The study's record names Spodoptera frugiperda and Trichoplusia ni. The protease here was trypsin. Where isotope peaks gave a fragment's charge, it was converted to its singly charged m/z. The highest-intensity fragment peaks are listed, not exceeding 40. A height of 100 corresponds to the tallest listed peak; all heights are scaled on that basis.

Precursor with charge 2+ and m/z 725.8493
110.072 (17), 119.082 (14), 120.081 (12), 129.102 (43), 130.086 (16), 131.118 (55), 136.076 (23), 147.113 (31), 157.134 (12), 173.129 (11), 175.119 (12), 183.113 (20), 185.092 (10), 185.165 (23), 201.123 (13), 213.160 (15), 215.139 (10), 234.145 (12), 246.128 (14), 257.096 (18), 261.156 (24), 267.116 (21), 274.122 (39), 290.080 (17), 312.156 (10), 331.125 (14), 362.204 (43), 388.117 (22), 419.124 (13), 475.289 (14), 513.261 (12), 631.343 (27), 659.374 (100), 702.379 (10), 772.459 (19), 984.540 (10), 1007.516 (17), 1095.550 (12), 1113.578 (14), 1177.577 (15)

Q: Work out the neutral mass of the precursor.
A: The neutral mass is 1449.684 Da, from (m/z − 1.00728) × 2.

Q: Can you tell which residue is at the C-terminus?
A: Residue: lysine (K).

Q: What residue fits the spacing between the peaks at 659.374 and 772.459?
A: Subtraction gives 113.085, which matches the residue mass of leucine or isoleucine (L/I) (113.084).

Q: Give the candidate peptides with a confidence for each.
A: LC[Carbamidomethyl]EEM[Oxidation]LPSITNK
P(correct): 0.99

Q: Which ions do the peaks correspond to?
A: y1-H2O (129.102); y1-NH3 (130.086); y1 (147.113); a2 (246.128); y2 (261.156); b2 (274.122); y3 (362.204); C[Carbamidomethyl]EE internal (419.124); y4 (475.289); y6 (659.374); y7 (772.459); y9-CH4SO (984.540); y10-CH4SO (1113.578); y10 (1177.577)

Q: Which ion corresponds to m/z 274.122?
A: The m/z 274.122 peak is b2, meaning the first 2 residues (LC), charge 1+.